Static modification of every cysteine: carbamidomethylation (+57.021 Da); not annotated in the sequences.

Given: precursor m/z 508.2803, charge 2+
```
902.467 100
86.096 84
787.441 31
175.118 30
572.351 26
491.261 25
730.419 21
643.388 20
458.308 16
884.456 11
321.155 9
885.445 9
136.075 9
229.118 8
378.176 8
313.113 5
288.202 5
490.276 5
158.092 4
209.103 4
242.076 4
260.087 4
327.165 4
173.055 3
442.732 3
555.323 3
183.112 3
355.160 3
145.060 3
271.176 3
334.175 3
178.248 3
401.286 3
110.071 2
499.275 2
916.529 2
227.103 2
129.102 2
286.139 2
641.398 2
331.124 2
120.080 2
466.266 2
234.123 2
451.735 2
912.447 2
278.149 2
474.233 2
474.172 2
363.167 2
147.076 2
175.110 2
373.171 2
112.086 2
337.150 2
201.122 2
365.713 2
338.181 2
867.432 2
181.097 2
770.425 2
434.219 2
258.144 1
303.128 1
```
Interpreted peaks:
* 175.118 = y1
* 288.202 = y2
* 401.286 = y3
* 458.308 = y4
* 572.351 = y5
* 643.388 = y6
* 730.419 = y7
* 365.713 = y7++
* 787.441 = y8
* 902.467 = y9
* 451.735 = y9++
* 229.118 = b2
* 286.139 = b3
* 373.171 = b4
* 158.092 = y1-NH3
* 271.176 = y2-NH3
* 555.323 = y5-NH3
* 884.456 = y9-H2O
* 885.445 = y9-NH3
* 442.732 = y9-H2O++
* 355.160 = b4-H2O
* 201.122 = a2
* 258.144 = a3
* 499.275 = p-H2O++
* 145.060 = int. GS
* 173.055 = int. N[Deamidated]G
* 242.076 = int. N[Deamidated]GS-H2O
* 260.087 = int. N[Deamidated]GS
* 331.124 = int. N[Deamidated]GSA
* 86.096 = imm L/I
* 112.086 = imm R-NH3
Possible sequences:
* LN[Deamidated]GSANGLIR (prob. 99%)
Chemical formula: C42H74N14O15
Calculated mass: 1014.5458 Da
Explained intensity: 77%
Backbone bonds with an ion: 9 of 9
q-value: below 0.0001
Order not shown by the fragments: none

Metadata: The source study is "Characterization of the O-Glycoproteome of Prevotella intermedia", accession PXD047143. organism=Prevotella intermedia ATCC 25611 = DSM 20706. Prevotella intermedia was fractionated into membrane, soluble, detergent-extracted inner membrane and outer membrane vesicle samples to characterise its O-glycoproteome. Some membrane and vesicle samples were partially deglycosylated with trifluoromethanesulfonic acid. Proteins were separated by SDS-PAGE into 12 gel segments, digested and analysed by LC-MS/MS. Recorded for this sample: strain: ATCC 25611. Protease for the digest: trypsin. The peptides were measured on Orbitrap Fusion Lumos.